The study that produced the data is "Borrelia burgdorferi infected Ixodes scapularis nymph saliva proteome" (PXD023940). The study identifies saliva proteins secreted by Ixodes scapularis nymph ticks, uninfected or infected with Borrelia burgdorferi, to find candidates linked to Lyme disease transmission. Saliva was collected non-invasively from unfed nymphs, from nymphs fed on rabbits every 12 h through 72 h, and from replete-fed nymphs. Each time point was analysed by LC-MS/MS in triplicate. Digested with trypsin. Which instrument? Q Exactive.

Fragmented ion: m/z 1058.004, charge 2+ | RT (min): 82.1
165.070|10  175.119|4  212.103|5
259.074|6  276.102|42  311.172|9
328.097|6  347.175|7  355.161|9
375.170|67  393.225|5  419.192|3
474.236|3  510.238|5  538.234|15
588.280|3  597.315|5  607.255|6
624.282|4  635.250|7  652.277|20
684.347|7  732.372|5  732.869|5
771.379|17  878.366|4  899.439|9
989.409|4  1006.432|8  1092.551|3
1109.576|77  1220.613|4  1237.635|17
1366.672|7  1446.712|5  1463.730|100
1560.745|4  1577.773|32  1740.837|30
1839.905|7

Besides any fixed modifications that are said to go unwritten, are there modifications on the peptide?
Yes, this peptide has oxidation on M1.

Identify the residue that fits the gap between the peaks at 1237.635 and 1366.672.
It works out to 129.037, which fits glutamate (E) (residue mass 129.043).

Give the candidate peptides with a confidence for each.
M(ox)QVYNPEQPLQSSGFAFR
Est. probability: 99%

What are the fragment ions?
175.12,y1
393.23,y3
597.32,y5
684.35,y6
771.38,y7
899.44,y8
1109.58,y10
1237.64,y11
1366.67,y12
1463.73,y13
732.37,y13++
1577.77,y14
1740.84,y15
1839.91,y16
276.10,b2
375.17,b3
538.23,b4
652.28,b5
878.37,b7
1006.43,b8
1092.55,y10-NH3
1220.61,y11-NH3
1446.71,y13-NH3
1560.75,y14-NH3
212.10,b2-CH4SO
259.07,b2-NH3
311.17,b3-CH4SO
474.24,b4-CH4SO
588.28,b5-CH4SO
635.25,b5-NH3
989.41,b8-NH3
347.18,a3
510.24,a4
624.28,a5
355.16,int PEQ
732.87,y13++ iso1

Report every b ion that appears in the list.
b2, b3, b4, b5, b7 and b8.